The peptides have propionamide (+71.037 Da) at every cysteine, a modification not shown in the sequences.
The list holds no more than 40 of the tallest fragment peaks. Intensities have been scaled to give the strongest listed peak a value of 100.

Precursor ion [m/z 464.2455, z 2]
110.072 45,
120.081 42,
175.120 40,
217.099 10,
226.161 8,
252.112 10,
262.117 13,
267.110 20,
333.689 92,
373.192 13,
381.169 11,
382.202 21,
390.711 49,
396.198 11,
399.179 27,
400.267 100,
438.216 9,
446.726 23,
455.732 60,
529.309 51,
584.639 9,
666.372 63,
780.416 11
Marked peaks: 175.120 (y1) | 400.267 (y3) | 529.309 (y4) | 666.372 (y5) | 333.689 (y5++) | 780.416 (y6) | 390.711 (y6++) | 262.117 (b2) | 399.179 (b3) | 382.202 (y6-NH3++) | 381.169 (b3-H2O) | 455.732 (prec-NH3++) | 252.112 (int. NH) | 267.110 (int. HE) | 110.072 (imm(H)) | 120.081 (imm(F))
Sequence: FNHEPKR (very high, 99%)
PTMs: none
Chemical formula: C41H62N14O11
Backbone bonds with an ion: 5 of 6
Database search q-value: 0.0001

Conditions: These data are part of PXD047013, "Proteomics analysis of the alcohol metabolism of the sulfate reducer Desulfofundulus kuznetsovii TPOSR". Organism: Desulfofundulus sp. TPOSR. The proteins were cleaved with trypsin. The mass spectrometer used was Orbitrap Exploris 480, with HCD as the fragmentation method.